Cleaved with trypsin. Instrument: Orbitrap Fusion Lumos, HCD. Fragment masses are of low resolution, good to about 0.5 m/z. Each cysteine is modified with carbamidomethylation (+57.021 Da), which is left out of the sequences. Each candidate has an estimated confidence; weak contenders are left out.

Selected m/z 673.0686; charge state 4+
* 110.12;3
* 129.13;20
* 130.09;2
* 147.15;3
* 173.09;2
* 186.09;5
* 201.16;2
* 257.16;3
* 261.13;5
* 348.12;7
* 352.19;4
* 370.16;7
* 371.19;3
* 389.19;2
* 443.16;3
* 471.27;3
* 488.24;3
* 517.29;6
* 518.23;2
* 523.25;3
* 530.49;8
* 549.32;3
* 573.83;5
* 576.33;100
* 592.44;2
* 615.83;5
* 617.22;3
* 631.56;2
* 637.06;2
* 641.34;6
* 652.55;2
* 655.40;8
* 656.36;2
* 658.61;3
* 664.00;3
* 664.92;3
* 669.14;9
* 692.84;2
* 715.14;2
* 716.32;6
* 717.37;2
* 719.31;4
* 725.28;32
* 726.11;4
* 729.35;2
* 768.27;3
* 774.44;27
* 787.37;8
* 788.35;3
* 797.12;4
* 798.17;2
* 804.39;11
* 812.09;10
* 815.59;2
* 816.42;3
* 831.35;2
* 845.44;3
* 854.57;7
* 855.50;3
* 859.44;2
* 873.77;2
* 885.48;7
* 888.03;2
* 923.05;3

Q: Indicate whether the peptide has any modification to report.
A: No, there is none to report.

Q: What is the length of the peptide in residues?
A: 25 residues.

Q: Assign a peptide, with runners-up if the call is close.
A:
1. AGKLFPACHDSDESDSGKAVEVQNK | 0.99

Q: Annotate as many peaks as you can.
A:
147.15  y1
261.13  y2
389.19  y3
488.24  y4
617.22  y5
716.32  y6
787.37  y7
923.05  y17++
725.28  y20+++
774.44  y21+++
812.09  y22+++
257.16  b3
370.16  b4
517.29  b5
845.44  b8
859.44  b16++
352.19  b4-H2O
804.39  b23-H2O+++
110.12  immonium H
518.23  b5 isotope
717.37  y6 isotope
788.35  y7 isotope

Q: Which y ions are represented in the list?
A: y1, y2, y3, y4, y5, y6, y7, y17, y20, y21 and y22.